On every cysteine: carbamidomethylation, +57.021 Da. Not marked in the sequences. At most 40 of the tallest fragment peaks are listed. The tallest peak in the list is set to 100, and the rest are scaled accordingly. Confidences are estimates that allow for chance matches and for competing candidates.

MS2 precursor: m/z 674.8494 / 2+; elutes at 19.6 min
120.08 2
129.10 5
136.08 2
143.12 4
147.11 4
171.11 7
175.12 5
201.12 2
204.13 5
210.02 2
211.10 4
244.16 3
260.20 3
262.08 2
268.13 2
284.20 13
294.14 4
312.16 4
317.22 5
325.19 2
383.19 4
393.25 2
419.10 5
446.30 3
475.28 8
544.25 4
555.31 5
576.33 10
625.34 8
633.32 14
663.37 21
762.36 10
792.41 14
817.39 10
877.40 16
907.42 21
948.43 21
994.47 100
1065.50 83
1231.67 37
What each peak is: 994.47 -> y10; 1065.50 -> y11; 663.37 -> y7; 907.42 -> y9; 792.41 -> y8; 284.20 -> b3; 576.33 -> y6; 475.28 -> y5; 171.11 -> b2; 129.10 -> y1-H2O; 317.22 -> y3; 204.13 -> y2; 143.12 -> a2; 147.11 -> y1
Possible identities: {"GLLASDESTGTIGK": "firm, 99%"}
Modifications: none
Formula: C56H97N15O23
Calculated monoisotopic mass: 1347.6882 Da
Mass error: -2.9 ppm
Share of listed intensity explained: 63%
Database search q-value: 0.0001

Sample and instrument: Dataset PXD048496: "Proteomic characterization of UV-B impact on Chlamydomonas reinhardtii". The biological material was derived from Chlamydomonas reinhardtii. Enzymatic digestion was performed using trypsin. Recorded on Q Exactive HF.